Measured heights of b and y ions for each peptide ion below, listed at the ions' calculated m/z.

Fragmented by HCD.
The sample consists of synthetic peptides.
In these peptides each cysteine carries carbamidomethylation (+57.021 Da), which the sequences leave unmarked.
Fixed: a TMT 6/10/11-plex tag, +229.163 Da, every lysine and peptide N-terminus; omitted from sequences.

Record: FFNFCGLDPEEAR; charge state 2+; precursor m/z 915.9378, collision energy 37
m_z=175.12, rel_int=13, ion=y1 | m_z=246.16, rel_int=20, ion=y2 | m_z=375.20, rel_int=8, ion=y3 |
m_z=377.24, rel_int=16, ion=b1 | m_z=524.31, rel_int=8, ion=b2 | m_z=601.29, rel_int=100, ion=y5 |
m_z=638.35, rel_int=12, ion=b3 | m_z=785.42, rel_int=5, ion=b4 | m_z=886.43, rel_int=2, ion=y8 |
m_z=945.45, rel_int=3, ion=b5 | m_z=1002.47, rel_int=5, ion=b6 | m_z=1046.46, rel_int=2, ion=y9 |
m_z=1115.55, rel_int=3, ion=b7 | m_z=1193.53, rel_int=1, ion=y10 | m_z=1230.58, rel_int=16, ion=b8 |
m_z=1307.57, rel_int=1, ion=y11 | m_z=1454.64, rel_int=2, ion=y12

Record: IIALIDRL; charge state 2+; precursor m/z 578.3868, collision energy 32
m_z=132.10, rel_int=3, ion=y1 | m_z=288.20, rel_int=100, ion=y2 | m_z=343.25, rel_int=58, ion=b1 |
m_z=403.23, rel_int=4, ion=y3 | m_z=456.34, rel_int=24, ion=b2 | m_z=512.84, rel_int=76, ion=b7++ |
m_z=516.31, rel_int=5, ion=y4 | m_z=527.38, rel_int=31, ion=b3 | m_z=629.40, rel_int=11, ion=y5 |
m_z=640.46, rel_int=66, ion=b4 | m_z=700.44, rel_int=35, ion=y6 | m_z=753.54, rel_int=26, ion=b5 |
m_z=813.52, rel_int=64, ion=y7 | m_z=868.57, rel_int=82, ion=b6

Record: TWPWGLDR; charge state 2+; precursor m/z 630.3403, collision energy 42
m_z=175.12, rel_int=100, ion=y1 | m_z=290.15, rel_int=6, ion=y2 | m_z=331.22, rel_int=60, ion=b1 |
m_z=403.23, rel_int=2, ion=y3 | m_z=460.25, rel_int=8, ion=y4 | m_z=517.30, rel_int=28, ion=b2 |
m_z=614.35, rel_int=1, ion=b3 | m_z=646.33, rel_int=4, ion=y5 | m_z=743.38, rel_int=17, ion=y6 |
m_z=800.43, rel_int=2, ion=b4 | m_z=857.45, rel_int=6, ion=b5 | m_z=929.46, rel_int=5, ion=y7

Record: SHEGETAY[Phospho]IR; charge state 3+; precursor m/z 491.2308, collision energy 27
m_z=175.12, rel_int=22, ion=y1 | m_z=227.63, rel_int=25, ion=b2++ | m_z=288.20, rel_int=6, ion=y2 |
m_z=292.16, rel_int=74, ion=b3++ | m_z=317.20, rel_int=7, ion=b1 | m_z=320.67, rel_int=47, ion=b4++ |
m_z=352.16, rel_int=27, ion=y5++ | m_z=385.19, rel_int=100, ion=b5++ | m_z=435.71, rel_int=41, ion=b6++ |
m_z=454.26, rel_int=65, ion=b2 | m_z=471.23, rel_int=16, ion=b7++ | m_z=509.72, rel_int=9, ion=y8++ |
m_z=531.23, rel_int=35, ion=y3 | m_z=583.30, rel_int=7, ion=b3 | m_z=592.74, rel_int=11, ion=b8++ |
m_z=602.27, rel_int=56, ion=y4 | m_z=703.32, rel_int=69, ion=y5 | m_z=769.37, rel_int=13, ion=b5 |
m_z=832.36, rel_int=10, ion=y6 | m_z=889.38, rel_int=44, ion=y7

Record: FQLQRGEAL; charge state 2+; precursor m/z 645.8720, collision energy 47
m_z=132.10, rel_int=22, ion=y1 | m_z=203.14, rel_int=12, ion=y2 | m_z=377.24, rel_int=51, ion=b1 |
m_z=451.77, rel_int=5, ion=b5++ | m_z=480.28, rel_int=3, ion=b6++ | m_z=505.30, rel_int=100, ion=b2 |
m_z=544.81, rel_int=3, ion=b7++ | m_z=545.30, rel_int=11, ion=y5 | m_z=618.38, rel_int=32, ion=b3 |
m_z=673.36, rel_int=10, ion=y6 | m_z=746.44, rel_int=16, ion=b4 | m_z=786.45, rel_int=5, ion=y7 |
m_z=914.51, rel_int=6, ion=y8

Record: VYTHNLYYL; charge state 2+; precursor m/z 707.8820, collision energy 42
m_z=295.17, rel_int=4, ion=y2 | m_z=329.24, rel_int=14, ion=b1 | m_z=365.71, rel_int=68, ion=b4++ |
m_z=422.73, rel_int=100, ion=b5++ | m_z=479.27, rel_int=6, ion=b6++ | m_z=492.30, rel_int=24, ion=b2 |
m_z=593.35, rel_int=77, ion=b3 | m_z=730.41, rel_int=15, ion=b4 | m_z=844.45, rel_int=5, ion=b5

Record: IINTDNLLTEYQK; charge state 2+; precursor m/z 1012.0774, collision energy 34
m_z=343.25, rel_int=100, ion=b1 | m_z=376.28, rel_int=62, ion=y1 | m_z=456.34, rel_int=63, ion=b2 |
m_z=504.33, rel_int=41, ion=y2 | m_z=570.38, rel_int=32, ion=b3 | m_z=667.40, rel_int=54, ion=y3 |
m_z=671.43, rel_int=11, ion=b4 | m_z=786.46, rel_int=64, ion=b5 | m_z=796.44, rel_int=28, ion=y4 |
m_z=897.49, rel_int=56, ion=y5 | m_z=900.50, rel_int=34, ion=b6 | m_z=1010.57, rel_int=38, ion=y6 |
m_z=1013.58, rel_int=37, ion=b7 | m_z=1123.66, rel_int=8, ion=y7 | m_z=1126.67, rel_int=29, ion=b8 |
m_z=1227.71, rel_int=12, ion=b9 | m_z=1237.70, rel_int=39, ion=y8 | m_z=1352.73, rel_int=13, ion=y9 |
m_z=1356.76, rel_int=18, ion=b10 | m_z=1453.77, rel_int=13, ion=y10 | m_z=1519.82, rel_int=6, ion=b11 |
m_z=1567.82, rel_int=18, ion=y11 | m_z=1647.88, rel_int=4, ion=b12 | m_z=1680.90, rel_int=13, ion=y12

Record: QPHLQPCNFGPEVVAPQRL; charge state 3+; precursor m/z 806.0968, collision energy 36
m_z=120.08, rel_int=8, ion=imm. F | m_z=288.20, rel_int=2, ion=y2 | m_z=296.67, rel_int=62, ion=b3++ |
m_z=353.22, rel_int=31, ion=b4++ | m_z=358.23, rel_int=52, ion=b1 | m_z=417.25, rel_int=77, ion=b5++ |
m_z=455.28, rel_int=6, ion=b2 | m_z=465.77, rel_int=2, ion=b6++ | m_z=504.80, rel_int=6, ion=y9++ |
m_z=513.31, rel_int=42, ion=y4 | m_z=545.79, rel_int=8, ion=b7++ | m_z=584.35, rel_int=38, ion=y5 |
m_z=592.34, rel_int=65, ion=b3 | m_z=602.81, rel_int=23, ion=b8++ | m_z=676.34, rel_int=17, ion=b9++ |
m_z=683.42, rel_int=37, ion=y6 | m_z=704.85, rel_int=8, ion=b10++ | m_z=705.42, rel_int=52, ion=b4 |
m_z=782.49, rel_int=25, ion=y7 | m_z=792.40, rel_int=12, ion=y14++ | m_z=817.90, rel_int=8, ion=b12++ |
m_z=833.48, rel_int=100, ion=b5 | m_z=911.53, rel_int=10, ion=y8 | m_z=1008.58, rel_int=60, ion=y9 |
m_z=1065.61, rel_int=85, ion=y10 | m_z=1090.57, rel_int=6, ion=b7 | m_z=1204.61, rel_int=4, ion=b8 |
m_z=1212.67, rel_int=31, ion=y11 | m_z=1326.72, rel_int=23, ion=y12 | m_z=1486.75, rel_int=8, ion=y13 |
m_z=1583.80, rel_int=33, ion=y14